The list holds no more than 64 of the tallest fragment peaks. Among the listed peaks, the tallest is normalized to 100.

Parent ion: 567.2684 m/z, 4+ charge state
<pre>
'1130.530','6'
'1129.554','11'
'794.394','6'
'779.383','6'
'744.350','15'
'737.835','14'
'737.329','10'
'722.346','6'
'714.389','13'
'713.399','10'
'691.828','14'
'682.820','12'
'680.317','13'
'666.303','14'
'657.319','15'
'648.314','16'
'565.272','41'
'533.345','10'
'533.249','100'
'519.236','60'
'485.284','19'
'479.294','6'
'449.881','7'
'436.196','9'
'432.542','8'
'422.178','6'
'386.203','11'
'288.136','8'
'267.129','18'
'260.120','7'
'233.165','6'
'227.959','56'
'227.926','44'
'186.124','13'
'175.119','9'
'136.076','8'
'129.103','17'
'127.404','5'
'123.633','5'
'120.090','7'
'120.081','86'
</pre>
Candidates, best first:
1. GKEAPFTHFNPSC[+57.0215]LFPSC[+57.0215]R[+14.0157] [25%]
Measured neutral mass: 2265.044 Da
Assignments: immonium F = 120.081; b2 = 186.124; y4++ = 267.129; b4 = 386.203; y3 = 436.196; y4 = 533.249; b10++ = 565.272; b12-H2O++ = 648.314; b12++ = 657.319; y5 = 680.317; b13++ = 737.329; b13++ isotope = 737.835; PFTHFN internal = 744.350; b10 = 1129.554

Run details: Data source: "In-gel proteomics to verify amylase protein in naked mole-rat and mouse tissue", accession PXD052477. Organisms in this study: Mus musculus and Heterocephalus glaber. Conditions of this sample: extract: in-gel tryptic digest. Protease for the digest: trypsin. The fragmentation method was HCD, and the measurements were made on Orbitrap Exploris 480.